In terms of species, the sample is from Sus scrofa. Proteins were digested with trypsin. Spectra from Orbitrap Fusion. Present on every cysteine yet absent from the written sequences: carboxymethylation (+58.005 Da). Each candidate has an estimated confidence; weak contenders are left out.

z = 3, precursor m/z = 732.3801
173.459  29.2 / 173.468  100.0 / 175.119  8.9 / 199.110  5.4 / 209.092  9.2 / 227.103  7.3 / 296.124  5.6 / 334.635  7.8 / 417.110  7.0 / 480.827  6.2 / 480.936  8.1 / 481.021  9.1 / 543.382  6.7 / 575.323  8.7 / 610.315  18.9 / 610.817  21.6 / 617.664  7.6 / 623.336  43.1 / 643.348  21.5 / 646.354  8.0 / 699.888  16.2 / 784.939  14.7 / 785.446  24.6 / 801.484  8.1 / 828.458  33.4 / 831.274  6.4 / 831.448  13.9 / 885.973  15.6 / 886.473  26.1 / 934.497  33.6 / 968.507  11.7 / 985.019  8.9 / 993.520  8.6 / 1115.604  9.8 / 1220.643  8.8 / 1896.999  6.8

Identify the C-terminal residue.
Arginine, written R.

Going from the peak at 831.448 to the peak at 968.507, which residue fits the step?
Between the peaks lies a gap of 137.059, matching histidine (H), for which the residue mass is 137.059.

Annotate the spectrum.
{"y1": 175.119, "a2": 199.110, "b2-H2O": 209.092, "b2": 227.103, "y17^3": 623.336, "y11^2": 643.348, "y12^2": 699.888, "y14^2": 784.939, "y14^2 13C": 785.446, "y15^2": 828.458, "y7": 831.448, "y16^2": 885.973, "y16^2 13C": 886.473, "y17^2": 934.497, "y8": 968.507, "y18^2": 985.019}

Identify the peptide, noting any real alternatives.
EPTPDSGLLGLFHGQNPLFR, probability 99%